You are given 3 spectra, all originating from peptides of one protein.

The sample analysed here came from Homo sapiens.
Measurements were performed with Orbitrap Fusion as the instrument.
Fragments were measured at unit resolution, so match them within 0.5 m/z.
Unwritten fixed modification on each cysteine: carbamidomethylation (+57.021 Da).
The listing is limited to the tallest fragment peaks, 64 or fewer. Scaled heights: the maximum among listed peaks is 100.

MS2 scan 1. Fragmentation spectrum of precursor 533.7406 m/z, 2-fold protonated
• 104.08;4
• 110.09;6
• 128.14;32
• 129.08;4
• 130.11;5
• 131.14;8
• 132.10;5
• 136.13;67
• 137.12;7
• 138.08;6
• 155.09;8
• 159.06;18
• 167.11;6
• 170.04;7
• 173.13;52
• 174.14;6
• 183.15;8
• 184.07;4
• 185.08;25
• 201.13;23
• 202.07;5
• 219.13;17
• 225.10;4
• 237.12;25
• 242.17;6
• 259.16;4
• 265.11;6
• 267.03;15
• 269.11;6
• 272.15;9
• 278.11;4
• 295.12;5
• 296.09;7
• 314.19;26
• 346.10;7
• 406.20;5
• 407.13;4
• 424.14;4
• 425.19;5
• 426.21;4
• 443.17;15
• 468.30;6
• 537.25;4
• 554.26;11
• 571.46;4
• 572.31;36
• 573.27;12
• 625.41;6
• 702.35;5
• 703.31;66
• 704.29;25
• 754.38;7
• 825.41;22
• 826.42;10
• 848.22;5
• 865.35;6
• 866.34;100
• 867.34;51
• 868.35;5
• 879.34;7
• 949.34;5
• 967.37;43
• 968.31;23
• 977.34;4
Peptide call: VTYMEEER[+10.0083]
Est. probability: 99%
Labelled peaks:
* 104.08 = imm(M)
* 136.13 = imm(Y)
* 167.11 = y1-H2O
* 173.13 = a2
* 183.15 = b2-H2O
* 185.08 = y1
* 201.13 = b2
* 296.09 = y2-H2O
* 314.19 = y2
* 346.10 = b3-H2O
* 443.17 = y3
* 554.26 = y4-H2O
* 572.31 = y4
* 573.27 = y4 iso1
* 703.31 = y5
* 704.29 = y5 iso1
* 866.34 = y6
* 867.34 = y6 iso1
* 949.34 = y7-H2O
* 967.37 = y7
* 968.31 = y7 iso1

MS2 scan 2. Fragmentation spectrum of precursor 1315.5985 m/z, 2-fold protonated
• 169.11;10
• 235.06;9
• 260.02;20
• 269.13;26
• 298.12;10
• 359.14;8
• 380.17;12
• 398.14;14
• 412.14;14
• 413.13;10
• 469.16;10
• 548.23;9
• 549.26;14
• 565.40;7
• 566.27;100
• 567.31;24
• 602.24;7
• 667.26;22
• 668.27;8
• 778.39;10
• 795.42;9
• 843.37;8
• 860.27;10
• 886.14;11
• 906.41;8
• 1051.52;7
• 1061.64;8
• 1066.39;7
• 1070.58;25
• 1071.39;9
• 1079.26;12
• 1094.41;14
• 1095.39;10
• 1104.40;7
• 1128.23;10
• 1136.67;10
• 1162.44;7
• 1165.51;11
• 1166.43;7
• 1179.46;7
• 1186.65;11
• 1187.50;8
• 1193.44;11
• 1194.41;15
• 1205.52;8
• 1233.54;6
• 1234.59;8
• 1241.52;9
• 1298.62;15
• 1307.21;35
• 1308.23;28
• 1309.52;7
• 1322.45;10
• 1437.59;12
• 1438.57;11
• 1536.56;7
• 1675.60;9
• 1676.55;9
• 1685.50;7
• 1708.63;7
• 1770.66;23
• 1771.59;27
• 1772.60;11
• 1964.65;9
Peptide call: MQVDQEEPHVEEQQQQTPAENK[+8.0142]
Est. probability: 99%
Labelled peaks:
* 260.02 = b2
* 269.13 = y2
* 359.14 = b3
* 380.17 = y3-H2O
* 398.14 = y3
* 469.16 = y4
* 548.23 = y5-H2O
* 549.26 = y5-NH3
* 566.27 = y5
* 567.31 = y5 iso1
* 602.24 = b5
* 667.26 = y6
* 668.27 = y6 iso1
* 778.39 = y7-NH3
* 795.42 = y7
* 843.37 = b7-NH3
* 860.27 = b7
* 886.14 = y15++
* 906.41 = y8-NH3
* 1051.52 = y9
* 1066.39 = a9
* 1079.26 = y18++
* 1094.41 = b9
* 1095.39 = b9 iso1
* 1136.67 = y19++
* 1162.44 = y10-NH3
* 1165.51 = a10
* 1179.46 = y10
* 1193.44 = b10
* 1322.45 = b11
* 1437.59 = y12
* 1438.57 = y12 iso1
* 1536.56 = y13
* 1770.66 = y15
* 1771.59 = y15 iso1

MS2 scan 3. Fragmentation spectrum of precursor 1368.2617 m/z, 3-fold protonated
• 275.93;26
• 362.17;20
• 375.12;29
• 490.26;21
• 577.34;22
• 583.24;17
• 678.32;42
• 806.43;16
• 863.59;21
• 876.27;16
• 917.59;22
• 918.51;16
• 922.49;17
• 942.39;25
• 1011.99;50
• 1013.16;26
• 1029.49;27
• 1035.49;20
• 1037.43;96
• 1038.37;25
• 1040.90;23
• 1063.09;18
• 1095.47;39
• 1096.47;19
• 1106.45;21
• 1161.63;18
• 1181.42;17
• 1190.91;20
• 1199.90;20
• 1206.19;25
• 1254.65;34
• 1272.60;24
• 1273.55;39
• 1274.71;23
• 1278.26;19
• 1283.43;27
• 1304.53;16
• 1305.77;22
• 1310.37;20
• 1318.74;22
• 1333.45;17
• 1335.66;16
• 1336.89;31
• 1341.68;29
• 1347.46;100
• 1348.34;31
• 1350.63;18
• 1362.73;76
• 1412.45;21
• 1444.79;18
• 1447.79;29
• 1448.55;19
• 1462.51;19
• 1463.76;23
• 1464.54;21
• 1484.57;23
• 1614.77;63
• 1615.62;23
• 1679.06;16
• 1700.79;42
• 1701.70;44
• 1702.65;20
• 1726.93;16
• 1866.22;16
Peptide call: M[+15.9949]QVDQEEPHVEEQQQQTPAENKAESEEMETSQAGSK
Est. probability: 99%
Labelled peaks:
* 275.93 = b2
* 362.17 = y4
* 375.12 = b3
* 490.26 = y5 or b4
* 577.34 = y6
* 678.32 = y7
* 806.43 = y15++
* 863.59 = y16++
* 876.27 = b7
* 922.49 = y25+++
* 1011.99 = y19++
* 1040.90 = b17++
* 1190.91 = y22++
* 1254.65 = y23++
* 1283.43 = y12
* 1318.74 = y24++
* 1336.89 = b23-H2O++
* 1412.45 = y13
* 1447.79 = y26++
* 1679.06 = y30++

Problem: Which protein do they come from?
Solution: Heat shock 70 kDa protein 4 (HSPA4, P34932).

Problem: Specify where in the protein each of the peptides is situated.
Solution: VTYMEEER (103-110), MQVDQEEPHVEEQQQQTPAENK (522-543), MQVDQEEPHVEEQQQQTPAENKAESEEMETSQAGSK (522-557).

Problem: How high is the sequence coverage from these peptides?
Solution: That is 44 of 840 residues, so 5%.